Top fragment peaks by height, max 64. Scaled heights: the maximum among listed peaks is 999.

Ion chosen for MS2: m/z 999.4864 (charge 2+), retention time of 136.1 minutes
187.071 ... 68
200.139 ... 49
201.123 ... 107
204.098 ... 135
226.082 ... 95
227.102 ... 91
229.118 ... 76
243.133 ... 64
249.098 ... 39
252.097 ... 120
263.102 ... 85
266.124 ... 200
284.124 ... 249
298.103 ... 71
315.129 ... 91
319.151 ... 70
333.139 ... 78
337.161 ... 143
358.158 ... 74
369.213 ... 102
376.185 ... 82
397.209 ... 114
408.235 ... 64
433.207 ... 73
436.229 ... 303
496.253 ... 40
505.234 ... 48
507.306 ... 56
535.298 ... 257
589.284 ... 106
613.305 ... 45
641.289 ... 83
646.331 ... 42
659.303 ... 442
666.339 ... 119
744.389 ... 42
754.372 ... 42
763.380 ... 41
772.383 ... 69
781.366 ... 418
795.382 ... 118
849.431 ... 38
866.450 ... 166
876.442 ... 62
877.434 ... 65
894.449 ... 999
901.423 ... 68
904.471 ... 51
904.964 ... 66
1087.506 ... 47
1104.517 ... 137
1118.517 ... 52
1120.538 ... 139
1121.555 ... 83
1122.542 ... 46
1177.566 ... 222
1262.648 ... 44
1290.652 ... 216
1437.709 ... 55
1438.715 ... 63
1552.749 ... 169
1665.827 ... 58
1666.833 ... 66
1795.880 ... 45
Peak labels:
ion	m/z
y2+ +NA	204.10
y3+ +E	333.14
y10+	1104.52
b2+ +HQ	266.12
b3+ +A	337.16
b4+ +V	436.23
b5+ +V	535.30
b6+ +M	666.34
b7+ +D	781.37
b8+ +L	894.45
b9++ +P	496.25
b10+ +E	1120.54
b11+ +G	1177.57
b11++	589.28
b12+ +L	1290.65
b13+ +F	1437.71
b14+ +D	1552.75
b15+ +I	1665.83
y2-NH3+	187.07
y3-H2O+	315.13
b2-NH3+	249.10
b3-H2O+	319.15
b8-H2O+	876.44
a4+	408.24
a5+	507.31
a8+	866.45
a12+	1262.65
internal DL-CO	201.12
internal PE	227.10
internal DL	229.12
internal IE	243.13
internal FD	263.10
internal PEG	284.12
internal DIE	358.16
internal LFD	376.19
internal LPEG	397.21
internal GLFD	433.21
internal PEGLFD	659.30
b13+ 13C	1438.72
b15+ 13C	1666.83
First choice: HQAVVMDLPEGLFDIENA
Match probability: 95%
Not ruled out: none found
Mass error: +0.9 ppm; Intensity explained: 80%; Cleavages seen: 15 of 17; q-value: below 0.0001; Observed mass: 1996.958 Da; Order not shown by the fragments: H1-Q2, N17-A18

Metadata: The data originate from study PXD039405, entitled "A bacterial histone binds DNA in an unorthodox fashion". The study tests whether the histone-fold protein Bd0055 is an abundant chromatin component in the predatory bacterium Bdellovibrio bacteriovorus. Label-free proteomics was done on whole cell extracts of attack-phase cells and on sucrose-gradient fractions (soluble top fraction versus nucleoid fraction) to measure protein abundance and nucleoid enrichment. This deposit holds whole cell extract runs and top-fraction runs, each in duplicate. The sample: organism: Bdellovibrio bacteriovorus; material: cells; extract: whole cell extract; method: Q Exactive, HCD, 120 min gradient. Digestion protease: trypsin. Tandem mass spectra were obtained by HCD.